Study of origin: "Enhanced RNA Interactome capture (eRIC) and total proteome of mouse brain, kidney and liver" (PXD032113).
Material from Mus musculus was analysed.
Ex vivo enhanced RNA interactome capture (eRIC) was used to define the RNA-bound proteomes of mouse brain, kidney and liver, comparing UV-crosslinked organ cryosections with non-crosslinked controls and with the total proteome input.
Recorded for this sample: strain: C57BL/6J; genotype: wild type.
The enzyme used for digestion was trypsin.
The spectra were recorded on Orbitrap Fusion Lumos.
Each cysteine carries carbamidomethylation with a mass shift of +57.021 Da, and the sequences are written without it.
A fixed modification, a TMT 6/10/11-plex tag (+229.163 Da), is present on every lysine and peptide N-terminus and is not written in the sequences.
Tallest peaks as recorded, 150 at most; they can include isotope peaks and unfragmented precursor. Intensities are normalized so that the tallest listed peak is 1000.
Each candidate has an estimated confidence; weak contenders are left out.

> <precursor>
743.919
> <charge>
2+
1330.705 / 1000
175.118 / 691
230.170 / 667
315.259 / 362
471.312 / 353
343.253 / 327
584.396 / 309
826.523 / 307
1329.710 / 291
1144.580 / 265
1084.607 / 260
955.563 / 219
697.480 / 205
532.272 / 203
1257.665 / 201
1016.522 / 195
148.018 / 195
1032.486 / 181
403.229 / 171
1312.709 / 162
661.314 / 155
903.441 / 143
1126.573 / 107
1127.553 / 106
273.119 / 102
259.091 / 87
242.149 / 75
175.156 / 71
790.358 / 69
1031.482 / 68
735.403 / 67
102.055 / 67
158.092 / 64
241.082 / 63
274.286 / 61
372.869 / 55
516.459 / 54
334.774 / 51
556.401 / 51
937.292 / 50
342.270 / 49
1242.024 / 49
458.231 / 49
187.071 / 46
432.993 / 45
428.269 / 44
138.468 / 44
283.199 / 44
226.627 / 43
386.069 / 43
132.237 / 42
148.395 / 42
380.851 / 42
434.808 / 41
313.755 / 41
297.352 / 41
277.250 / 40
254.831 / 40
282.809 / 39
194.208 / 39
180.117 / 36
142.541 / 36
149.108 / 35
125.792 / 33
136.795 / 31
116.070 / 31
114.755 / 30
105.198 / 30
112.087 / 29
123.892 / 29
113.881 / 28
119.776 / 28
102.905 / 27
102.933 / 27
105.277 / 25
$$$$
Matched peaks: 102.06 -> immonium E; 112.09 -> immonium R-NH3; 158.09 -> y(1)-NH3; 175.12 -> y(1); 230.17 -> whole tag; 241.08 -> EE-H2O internal; 242.15 -> QL internal; 259.09 -> EE internal; 273.12 -> y(2)-NH3; 315.26 -> a(1); 343.25 -> b(1); 403.23 -> y(3); 471.31 -> b(2); 532.27 -> y(4); 556.40 -> a(3); 584.40 -> b(3); 661.31 -> y(5); 697.48 -> b(4); 735.40 -> parent-NH3++; 790.36 -> y(6); 826.52 -> b(5); 903.44 -> y(7); 955.56 -> b(6); 1016.52 -> y(8); 1084.61 -> b(7); 1126.57 -> y(9)-H2O; 1127.55 -> y(9)-NH3; 1144.58 -> y(9); 1312.71 -> b(9)
Plausible peptides:
1. IQLLEEELDR: 99%
Modified residues: only the fixed ones
Molecular formula: C62[13C]4H112N15[15N]O22
Share of listed intensity explained: 62%
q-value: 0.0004
Source protein: Tropomyosin alpha-4 chain (Tpm4, Q6IRU2)
Position in protein: 56-65
Neutral mass: 1485.823 Da
Order taken from the database: L8-D9